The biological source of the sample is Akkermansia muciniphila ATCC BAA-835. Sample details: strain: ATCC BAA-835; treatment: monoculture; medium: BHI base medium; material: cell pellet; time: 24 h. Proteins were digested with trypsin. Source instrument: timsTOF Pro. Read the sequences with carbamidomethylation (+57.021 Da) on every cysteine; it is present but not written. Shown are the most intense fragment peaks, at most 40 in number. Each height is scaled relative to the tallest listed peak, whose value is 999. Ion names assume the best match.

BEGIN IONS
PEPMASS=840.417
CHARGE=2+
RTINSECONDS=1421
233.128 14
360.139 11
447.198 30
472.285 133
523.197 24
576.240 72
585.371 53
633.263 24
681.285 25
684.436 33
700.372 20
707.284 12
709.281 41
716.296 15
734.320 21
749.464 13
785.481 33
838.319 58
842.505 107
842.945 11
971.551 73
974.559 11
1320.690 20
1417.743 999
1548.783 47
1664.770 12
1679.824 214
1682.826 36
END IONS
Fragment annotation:
472.285  y(4)
585.371  y(5) +L
684.436  y(6) +V
785.481  y(7) +T
842.505  y(8) +G
971.551  y(9) +E
1320.690  y(11) +YW
1417.743  y(12) +P
1548.783  y(13) +M
360.139  b(3) +MMP
523.197  b(4) +Y
709.281  b(5) +W
838.319  b(6) +E
700.372  y(12)-H2O 2+
681.285  a(5)
1679.824  prec
447.198  int. PYW
576.240  int. PYWE
633.263  int. PYWEG
Candidate peptides:
- MMPYWEGTVLPSLR | confident, 99%
Elemental formula: C77H118N18O20S2
Calculated mass: 1678.8211 Da
Intensity explained: 93%
Bonds covered: 10 of 13
Protein match: 2,3-bisphosphoglycerate-dependent phosphoglycerate mutase (gpmA, B2UQ72)
Residues: 159-172
Precursor neutral mass: 1678.819 Da
Order taken from the database: P11-R14